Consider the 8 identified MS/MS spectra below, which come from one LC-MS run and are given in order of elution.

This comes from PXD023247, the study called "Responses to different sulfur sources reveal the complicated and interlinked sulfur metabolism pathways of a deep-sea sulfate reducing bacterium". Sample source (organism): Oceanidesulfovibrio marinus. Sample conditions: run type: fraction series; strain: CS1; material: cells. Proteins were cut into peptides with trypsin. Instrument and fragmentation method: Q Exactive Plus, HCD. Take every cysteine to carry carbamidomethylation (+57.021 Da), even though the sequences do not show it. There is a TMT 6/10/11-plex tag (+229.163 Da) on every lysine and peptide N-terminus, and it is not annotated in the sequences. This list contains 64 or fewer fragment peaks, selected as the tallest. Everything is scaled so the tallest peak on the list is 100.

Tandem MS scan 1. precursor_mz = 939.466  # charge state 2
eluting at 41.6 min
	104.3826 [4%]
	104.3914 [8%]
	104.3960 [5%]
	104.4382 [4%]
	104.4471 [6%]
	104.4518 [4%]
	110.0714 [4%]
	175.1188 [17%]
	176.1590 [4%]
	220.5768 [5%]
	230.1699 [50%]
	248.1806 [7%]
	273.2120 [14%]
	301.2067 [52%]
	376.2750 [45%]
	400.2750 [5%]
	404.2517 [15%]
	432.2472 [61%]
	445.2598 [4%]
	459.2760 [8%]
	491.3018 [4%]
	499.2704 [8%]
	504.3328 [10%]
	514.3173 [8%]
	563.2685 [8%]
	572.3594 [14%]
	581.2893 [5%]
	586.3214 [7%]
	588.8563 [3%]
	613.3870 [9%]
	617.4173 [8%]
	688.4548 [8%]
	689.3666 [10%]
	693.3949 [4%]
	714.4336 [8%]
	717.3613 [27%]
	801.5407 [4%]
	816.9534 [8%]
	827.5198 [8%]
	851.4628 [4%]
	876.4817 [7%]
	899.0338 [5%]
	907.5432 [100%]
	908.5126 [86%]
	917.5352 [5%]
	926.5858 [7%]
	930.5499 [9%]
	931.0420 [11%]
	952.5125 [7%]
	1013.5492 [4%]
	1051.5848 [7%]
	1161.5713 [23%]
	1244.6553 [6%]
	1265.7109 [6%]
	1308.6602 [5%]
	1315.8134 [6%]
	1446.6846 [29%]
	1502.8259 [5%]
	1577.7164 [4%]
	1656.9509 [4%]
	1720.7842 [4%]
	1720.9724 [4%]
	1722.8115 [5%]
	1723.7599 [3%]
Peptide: AMPGMPPQVICYER
P(correct): 0.90
Could also be: none in contention
Elemental formula: C79[13C]4H133N20[15N]O22S3
Monoisotopic mass: 1876.9201 Da
Order taken from the database: P3-G4, P6-E13
Identified fragments: y1+ = 175.1188; y9+ = 1161.5713; y9++ = 581.2893; y12+ = 1446.6846; y13+ = 1577.7164; b1+ = 301.2067; b2+ = 432.2472; b4+ = 586.3214; b5+ = 717.3613; a1+ = 273.2120; a2+ = 404.2517; a5+ = 689.3666; intact tag = 230.1699
Likely co-fragmented peptide: GLNVTIVTSATTDK (2+, m/z 939.55): y1+ = 376.2750; b2+ = 400.2750; y2+ = 491.3018; b3+ = 514.3173; b4+ = 613.3870; y4+ = 693.3949; b5+ = 714.4336; b6+ = 827.5198; y6+ = 851.4628; b7+ = 926.5858; y7+ = 952.5125; y8+ = 1051.5848; y10+ = 1265.7109; b13+ = 1502.8259

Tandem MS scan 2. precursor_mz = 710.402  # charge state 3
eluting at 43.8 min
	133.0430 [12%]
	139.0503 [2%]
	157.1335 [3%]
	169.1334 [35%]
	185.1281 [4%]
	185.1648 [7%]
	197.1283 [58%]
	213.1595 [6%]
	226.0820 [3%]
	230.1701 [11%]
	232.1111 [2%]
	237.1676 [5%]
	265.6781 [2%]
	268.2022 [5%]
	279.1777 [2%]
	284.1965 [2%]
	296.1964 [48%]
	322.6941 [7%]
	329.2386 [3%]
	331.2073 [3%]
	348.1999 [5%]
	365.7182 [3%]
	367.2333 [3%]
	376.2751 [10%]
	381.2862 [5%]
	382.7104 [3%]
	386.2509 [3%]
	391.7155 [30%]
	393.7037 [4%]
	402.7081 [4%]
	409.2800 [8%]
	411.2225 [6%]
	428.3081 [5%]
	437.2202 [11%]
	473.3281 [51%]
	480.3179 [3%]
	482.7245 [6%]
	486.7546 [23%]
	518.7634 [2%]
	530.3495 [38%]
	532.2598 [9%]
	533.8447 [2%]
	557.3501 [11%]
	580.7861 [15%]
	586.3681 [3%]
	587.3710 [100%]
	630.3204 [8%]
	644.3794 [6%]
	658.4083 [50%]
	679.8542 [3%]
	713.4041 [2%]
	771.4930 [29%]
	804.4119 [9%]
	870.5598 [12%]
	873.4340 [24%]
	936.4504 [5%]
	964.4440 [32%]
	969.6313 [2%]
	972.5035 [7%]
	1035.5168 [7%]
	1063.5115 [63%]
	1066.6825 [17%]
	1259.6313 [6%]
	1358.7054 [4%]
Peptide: VVESCCVPVVIAGGPK
P(correct): 0.99
Could also be: none in contention
Elemental formula: C88[13C]8H163N21[15N]2O26S2
Monoisotopic mass: 2128.1790 Da
Protein: 2-amino-3,7-dideoxy-D-threo-hept-6-ulosonate synthase (DQK91_05050, A0A6P1ZKA1)
Order taken from the database: none
Identified fragments: y1+ = 376.2751; y2+ = 473.3281; y2++ = 237.1676; y3+ = 530.3495; y3++ = 265.6781; y4+ = 587.3710; y5+ = 658.4083; y6+ = 771.4930; y6++ = 386.2509; y7+ = 870.5598; y8+ = 969.6313; y9+ = 1066.6825; y9++ = 533.8447; b1+ = 329.2386; b2+ = 428.3081; b3+ = 557.3501; b4+ = 644.3794; b5+ = 804.4119; b6+ = 964.4440; b7+ = 1063.5115; b9+ = 1259.6313; b10+ = 1358.7054; a6+ = 936.4504; a7+ = 1035.5168; internal IA-CO = 157.1335; internal VP-CO = 169.1334; internal IA = 185.1281; internal VI-CO = 185.1648; internal VP = 197.1283; internal VI = 213.1595; internal VIA = 284.1965; internal VPV = 296.1964; internal PVVI = 409.2800; internal PVVIA = 480.3179; imm(C(cam)) = 133.0430; intact tag = 230.1701

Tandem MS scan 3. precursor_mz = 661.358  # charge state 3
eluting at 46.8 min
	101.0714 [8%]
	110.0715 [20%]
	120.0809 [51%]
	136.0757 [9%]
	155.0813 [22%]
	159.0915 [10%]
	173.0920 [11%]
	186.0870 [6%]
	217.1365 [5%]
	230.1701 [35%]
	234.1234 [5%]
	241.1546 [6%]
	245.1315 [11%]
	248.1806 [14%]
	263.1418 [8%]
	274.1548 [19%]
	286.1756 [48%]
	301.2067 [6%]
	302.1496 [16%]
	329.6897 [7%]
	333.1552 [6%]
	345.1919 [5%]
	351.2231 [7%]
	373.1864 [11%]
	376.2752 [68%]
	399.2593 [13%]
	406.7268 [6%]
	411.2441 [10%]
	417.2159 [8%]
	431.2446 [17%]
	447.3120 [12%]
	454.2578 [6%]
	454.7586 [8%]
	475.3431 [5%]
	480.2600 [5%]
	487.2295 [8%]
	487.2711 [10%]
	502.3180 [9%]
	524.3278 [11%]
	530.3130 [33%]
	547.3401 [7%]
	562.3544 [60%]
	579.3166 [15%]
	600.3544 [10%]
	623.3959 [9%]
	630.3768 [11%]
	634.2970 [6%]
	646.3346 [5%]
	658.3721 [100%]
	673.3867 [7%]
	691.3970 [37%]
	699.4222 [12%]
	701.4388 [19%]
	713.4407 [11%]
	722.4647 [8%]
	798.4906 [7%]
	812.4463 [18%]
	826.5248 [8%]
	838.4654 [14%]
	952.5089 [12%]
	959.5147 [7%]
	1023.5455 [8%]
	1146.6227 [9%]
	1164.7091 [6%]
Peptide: GGSVQPGFANFEWK
P(correct): 0.99
Could also be: none in contention
Elemental formula: C87[13C]8H138N20[15N]2O24
Monoisotopic mass: 1981.0463 Da
Protein: Elongation factor G (fusA, A0A6P1ZPD8)
Order taken from the database: G1-S3, P6-G7
Identified fragments: y1+ = 376.2752; y2+ = 562.3544; y3+ = 691.3970; y4+ = 838.4654; y5+ = 952.5089; y6+ = 1023.5455; b3+ = 431.2446; b4+ = 530.3130; b5+ = 658.3721; b7+ = 812.4463; b8+ = 959.5147; y3-H2O+ = 673.3867; a4+ = 502.3180; a5+ = 630.3768; internal PG = 155.0813; internal AN = 186.0870; internal PGF = 302.1496; internal FAN = 333.1552; internal PGFA = 373.1864; internal PGFAN = 487.2295; internal PGFANF = 634.2970; imm(Q) = 101.0714; imm(F) = 120.0809; imm(W) = 159.0915; intact tag = 230.1701

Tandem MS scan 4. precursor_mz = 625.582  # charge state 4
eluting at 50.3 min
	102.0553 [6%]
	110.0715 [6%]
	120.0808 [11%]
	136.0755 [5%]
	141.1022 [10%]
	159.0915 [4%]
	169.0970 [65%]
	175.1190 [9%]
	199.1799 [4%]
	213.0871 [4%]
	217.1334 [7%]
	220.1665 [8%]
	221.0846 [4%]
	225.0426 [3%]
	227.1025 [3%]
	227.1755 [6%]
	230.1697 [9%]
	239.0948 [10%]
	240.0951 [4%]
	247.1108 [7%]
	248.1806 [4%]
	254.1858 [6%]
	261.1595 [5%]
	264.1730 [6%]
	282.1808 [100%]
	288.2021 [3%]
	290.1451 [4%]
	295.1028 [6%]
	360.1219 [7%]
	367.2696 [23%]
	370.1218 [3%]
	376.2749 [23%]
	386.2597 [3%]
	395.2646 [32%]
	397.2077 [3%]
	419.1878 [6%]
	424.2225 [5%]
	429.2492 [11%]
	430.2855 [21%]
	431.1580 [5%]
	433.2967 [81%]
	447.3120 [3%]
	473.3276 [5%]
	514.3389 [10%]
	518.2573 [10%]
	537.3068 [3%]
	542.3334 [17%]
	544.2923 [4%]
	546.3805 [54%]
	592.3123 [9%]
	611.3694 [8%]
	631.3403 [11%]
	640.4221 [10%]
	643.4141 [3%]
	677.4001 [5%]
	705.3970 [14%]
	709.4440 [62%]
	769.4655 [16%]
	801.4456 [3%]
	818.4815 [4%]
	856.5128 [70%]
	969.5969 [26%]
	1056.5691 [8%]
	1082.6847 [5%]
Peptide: TVPIEPFPDM[Oxidation]APGTGIIVEDR
P(correct): 0.90
Could also be: none in contention
Elemental formula: C109[13C]4H180N25[15N]O35S
Monoisotopic mass: 2498.2930 Da
Protein: Uncharacterized protein (DQK91_06460, A0A6P1ZJQ5)
Order taken from the database: T1-V2, P3-I4, P6-A11, P12-T14, G15-I16
Identified fragments: y1+ = 175.1190; y2+ = 290.1451; y3+ = 419.1878; y4+ = 518.2573; y5+ = 631.3403; y7+ = 801.4456; y10+ = 1056.5691; b2+ = 430.2855; b4+ = 640.4221; b5+ = 769.4655; imm(E) = 102.0553; imm(F) = 120.0808; intact tag = 230.1697

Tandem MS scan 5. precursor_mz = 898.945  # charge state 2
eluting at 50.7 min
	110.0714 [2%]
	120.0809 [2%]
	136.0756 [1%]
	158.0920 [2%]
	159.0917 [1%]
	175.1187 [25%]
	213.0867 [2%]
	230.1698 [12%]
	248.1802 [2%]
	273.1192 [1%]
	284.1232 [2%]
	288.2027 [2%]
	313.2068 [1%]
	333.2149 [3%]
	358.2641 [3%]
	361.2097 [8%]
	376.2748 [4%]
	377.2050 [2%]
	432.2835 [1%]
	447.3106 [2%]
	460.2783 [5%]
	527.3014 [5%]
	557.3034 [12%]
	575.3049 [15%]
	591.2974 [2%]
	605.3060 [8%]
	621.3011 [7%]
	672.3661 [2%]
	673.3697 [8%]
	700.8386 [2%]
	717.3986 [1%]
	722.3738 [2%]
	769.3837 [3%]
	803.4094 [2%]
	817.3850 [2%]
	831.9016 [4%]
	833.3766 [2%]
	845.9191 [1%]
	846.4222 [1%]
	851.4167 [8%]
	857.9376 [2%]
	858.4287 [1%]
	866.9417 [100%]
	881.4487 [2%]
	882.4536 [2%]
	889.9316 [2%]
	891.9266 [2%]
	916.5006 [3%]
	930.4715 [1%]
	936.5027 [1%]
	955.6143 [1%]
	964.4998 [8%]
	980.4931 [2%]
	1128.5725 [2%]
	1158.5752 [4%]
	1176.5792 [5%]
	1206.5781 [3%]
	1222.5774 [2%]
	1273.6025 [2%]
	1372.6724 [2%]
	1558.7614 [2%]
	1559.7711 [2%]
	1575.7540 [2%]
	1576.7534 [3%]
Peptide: MVDFEIPDAM[Oxidation]LDR
P(correct): 0.99
Could also be: none in contention
Elemental formula: C75[13C]4H126N17[15N]O25S2
Monoisotopic mass: 1795.8687 Da
Protein: Trigger factor (tig, A0A6P1ZGE1)
Order taken from the database: P7-D8, A9-D12
Identified fragments: y1+ = 175.1187; y5+ = 621.3011; y7+ = 833.3766; y10+ = 1222.5774; b1+ = 361.2097; b2+ = 460.2783; b3+ = 575.3049; b4+ = 722.3738; b5+ = 851.4167; b6+ = 964.4998; b8+ = 1176.5792; y1-NH3+ = 158.0920; y2-NH3+ = 273.1192; y5-CH4SO+ = 557.3034; y7-CH4SO+ = 769.3837; y11-CH4SO+ = 1273.6025; y12-CH4SO+ = 1372.6724; b8-H2O+ = 1158.5752; b12-CH4SO+ = 1558.7614; a1+ = 333.2149; a2+ = 432.2835; a6+ = 936.5027; precursor-CH4SO++ = 866.9417; precursor-H2O++ = 889.9316; internal PDA = 284.1232; imm(F) = 120.0809; intact tag = 230.1698; b12-CH4SO+ iso1 = 1559.7711

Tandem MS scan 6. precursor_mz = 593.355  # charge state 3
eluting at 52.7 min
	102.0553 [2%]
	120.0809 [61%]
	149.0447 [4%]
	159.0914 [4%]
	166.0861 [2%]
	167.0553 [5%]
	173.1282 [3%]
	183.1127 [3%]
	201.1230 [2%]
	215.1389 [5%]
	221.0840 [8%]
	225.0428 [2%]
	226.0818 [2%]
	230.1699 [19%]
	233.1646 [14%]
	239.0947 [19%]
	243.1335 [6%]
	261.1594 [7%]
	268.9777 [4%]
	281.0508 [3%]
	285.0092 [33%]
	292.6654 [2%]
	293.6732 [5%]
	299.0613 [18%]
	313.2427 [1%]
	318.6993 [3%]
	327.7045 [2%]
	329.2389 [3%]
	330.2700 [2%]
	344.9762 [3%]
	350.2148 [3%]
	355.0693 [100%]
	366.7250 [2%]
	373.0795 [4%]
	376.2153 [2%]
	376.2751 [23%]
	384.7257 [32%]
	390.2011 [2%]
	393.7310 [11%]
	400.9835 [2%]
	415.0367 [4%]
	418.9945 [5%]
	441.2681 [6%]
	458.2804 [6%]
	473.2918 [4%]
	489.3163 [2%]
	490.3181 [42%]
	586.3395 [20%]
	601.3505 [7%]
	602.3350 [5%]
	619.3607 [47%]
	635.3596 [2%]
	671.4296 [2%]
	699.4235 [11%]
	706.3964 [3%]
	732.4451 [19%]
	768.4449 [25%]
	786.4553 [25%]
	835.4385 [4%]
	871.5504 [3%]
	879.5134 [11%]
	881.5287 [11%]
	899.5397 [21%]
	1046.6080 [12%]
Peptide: VEQISIFLENK
P(correct): 0.99
Could also be: none in contention
Elemental formula: C76[13C]8H138N16[15N]2O23
Monoisotopic mass: 1777.0391 Da
Protein: ACT domain-containing protein (DQK91_07130, A0A6P1ZK42)
Order taken from the database: none
Identified fragments: y1+ = 376.2751; y2+ = 490.3181; y3+ = 619.3607; y4+ = 732.4451; y4++ = 366.7250; y5+ = 879.5134; b1+ = 329.2389; b2+ = 458.2804; b3+ = 586.3395; b4+ = 699.4235; b5+ = 786.4553; b6+ = 899.5397; b7+ = 1046.6080; y2-NH3+ = 473.2918; y3-H2O+ = 601.3505; y3-NH3+ = 602.3350; b5-H2O+ = 768.4449; b6-H2O+ = 881.5287; a4+ = 671.4296; a6+ = 871.5504; internal IS-CO = 173.1282; internal IS-H2O = 183.1127; internal IS = 201.1230; internal LE-CO = 215.1389; internal IF-CO = 233.1646; internal LE = 243.1335; internal IF = 261.1594; internal FLE = 390.2011; imm(E) = 102.0553; imm(F) = 120.0809; intact tag = 230.1699

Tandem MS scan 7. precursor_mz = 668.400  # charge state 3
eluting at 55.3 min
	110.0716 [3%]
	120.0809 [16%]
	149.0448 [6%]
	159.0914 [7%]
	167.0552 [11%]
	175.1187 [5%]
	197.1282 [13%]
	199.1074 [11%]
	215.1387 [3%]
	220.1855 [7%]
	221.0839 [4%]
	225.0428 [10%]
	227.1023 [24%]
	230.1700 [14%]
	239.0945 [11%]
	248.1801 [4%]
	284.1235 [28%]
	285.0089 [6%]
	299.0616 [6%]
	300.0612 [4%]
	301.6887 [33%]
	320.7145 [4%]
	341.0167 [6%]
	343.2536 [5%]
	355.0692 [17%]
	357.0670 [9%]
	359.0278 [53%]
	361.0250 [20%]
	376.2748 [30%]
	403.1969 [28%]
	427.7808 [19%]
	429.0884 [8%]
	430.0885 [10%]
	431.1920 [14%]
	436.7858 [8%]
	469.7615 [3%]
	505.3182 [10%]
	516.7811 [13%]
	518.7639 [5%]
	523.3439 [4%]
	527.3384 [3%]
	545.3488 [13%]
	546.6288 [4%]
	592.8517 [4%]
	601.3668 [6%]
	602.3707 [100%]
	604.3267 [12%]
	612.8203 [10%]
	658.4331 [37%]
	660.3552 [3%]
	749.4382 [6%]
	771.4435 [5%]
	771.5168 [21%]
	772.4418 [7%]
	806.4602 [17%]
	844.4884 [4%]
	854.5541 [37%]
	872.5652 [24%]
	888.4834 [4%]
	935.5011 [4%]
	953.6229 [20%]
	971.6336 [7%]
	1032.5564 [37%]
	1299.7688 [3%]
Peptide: ITTLITVPEGFPEK
P(correct): 0.99
Could also be: none in contention
Elemental formula: C88[13C]8H157N17[15N]2O26
Monoisotopic mass: 2002.1756 Da
Protein: Osmotically inducible protein OsmC (DQK91_04520, A0A6P1ZK12)
Order taken from the database: none
Identified fragments: y1+ = 376.2748; y2+ = 505.3182; y3+ = 602.3707; y3++ = 301.6887; y4+ = 749.4382; y5+ = 806.4602; y6+ = 935.5011; y7+ = 1032.5564; y7++ = 516.7811; b1+ = 343.2536; b3+ = 545.3488; b4+ = 658.4331; b5+ = 771.5168; b6+ = 872.5652; b7+ = 971.6336; y12-H2O++ = 771.4435; b3-H2O+ = 527.3384; b6-H2O+ = 854.5541; b7-H2O+ = 953.6229; internal VP = 197.1282; internal PE-CO = 199.1074; internal TL = 215.1387; internal PE = 227.1023; internal PEG = 284.1235; internal PEGF = 431.1920; imm(F) = 120.0809; intact tag = 230.1700

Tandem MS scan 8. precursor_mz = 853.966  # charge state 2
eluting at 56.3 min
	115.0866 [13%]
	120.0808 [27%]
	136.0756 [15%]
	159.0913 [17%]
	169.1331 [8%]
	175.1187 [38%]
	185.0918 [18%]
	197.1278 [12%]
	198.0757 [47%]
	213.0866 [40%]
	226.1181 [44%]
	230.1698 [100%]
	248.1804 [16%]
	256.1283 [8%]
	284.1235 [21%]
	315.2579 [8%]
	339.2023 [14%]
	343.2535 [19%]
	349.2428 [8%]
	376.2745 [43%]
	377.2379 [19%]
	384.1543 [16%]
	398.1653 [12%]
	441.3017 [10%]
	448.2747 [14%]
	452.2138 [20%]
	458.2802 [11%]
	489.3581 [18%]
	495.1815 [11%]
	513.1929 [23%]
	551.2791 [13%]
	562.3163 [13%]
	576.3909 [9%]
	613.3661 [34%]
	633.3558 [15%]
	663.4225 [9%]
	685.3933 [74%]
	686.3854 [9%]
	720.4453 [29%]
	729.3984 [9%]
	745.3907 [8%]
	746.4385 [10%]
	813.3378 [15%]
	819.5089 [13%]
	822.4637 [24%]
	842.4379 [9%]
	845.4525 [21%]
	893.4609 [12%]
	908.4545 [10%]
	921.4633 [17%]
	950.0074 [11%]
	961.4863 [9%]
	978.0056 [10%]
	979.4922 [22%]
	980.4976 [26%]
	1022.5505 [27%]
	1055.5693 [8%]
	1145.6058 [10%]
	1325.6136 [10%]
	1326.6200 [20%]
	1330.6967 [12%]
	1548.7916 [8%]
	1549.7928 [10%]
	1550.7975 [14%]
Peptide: FANAIFEPLWNR
P(correct): 0.99
Could also be: none in contention
Elemental formula: C79[13C]4H120N19[15N]O19
Monoisotopic mass: 1705.9143 Da
Protein: Glucose-6-phosphate 1-dehydrogenase (zwf, A0A6P1ZBF2)
Order taken from the database: F6-E7, P8-N11
Identified fragments: y1+ = 175.1187; y7+ = 961.4863; y9+ = 1145.6058; y11+ = 1330.6967; b1+ = 377.2379; b2+ = 448.2747; b3+ = 562.3163; b4+ = 633.3558; b5+ = 746.4385; b7+ = 1022.5505; a1+ = 349.2428; precursor-NH3++ = 845.4525; imm(F) = 120.0808; imm(W) = 159.0913; intact tag = 230.1698